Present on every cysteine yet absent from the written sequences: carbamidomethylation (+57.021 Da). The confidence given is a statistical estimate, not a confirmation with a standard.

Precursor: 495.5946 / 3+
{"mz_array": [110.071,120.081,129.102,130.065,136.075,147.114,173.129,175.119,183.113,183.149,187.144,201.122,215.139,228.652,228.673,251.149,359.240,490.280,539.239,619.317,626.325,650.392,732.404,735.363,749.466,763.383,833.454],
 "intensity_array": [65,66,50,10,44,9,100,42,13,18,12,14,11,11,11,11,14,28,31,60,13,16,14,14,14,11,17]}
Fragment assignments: 110.071 (Imm-H), 175.119 (y1+), 187.144 (internal IT-CO), 215.139 (internal IT), 251.149 (b2+), 359.240 (y3+), 490.280 (y4+), 539.239 (b4+), 619.317 (y5+), 732.404 (y6+), 735.363 (b6-H2O+), 833.454 (y7+)
Best match: IHQCITIEMLAR (prob. 0.99)
Chemical formula: C63H109N19O18S2 | Monoisotopic mass: 1483.7639 Da | Error: -1.3 ppm | Matched intensity: 44% | Bonds covered: 8 of 11 | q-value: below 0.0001 | Source protein: Eukaryotic translation initiation factor 3 subunit E (eif-3.E, O61820) | Residues: 345-356

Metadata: Sampled organism(s): Caenorhabditis elegans. Conditions of this sample: material: whole animals, neuronal proteins labelled by TurboID; genotype: pan-neuronal pkc-1(A160E) gain of function; pan-neuronal TurboID; time: young adult; extract: streptavidin-enriched proteins, total peptides. Proteins were subjected to digestion with trypsin. The fragmentation method was HCD, and the measurements were made on Q Exactive HF.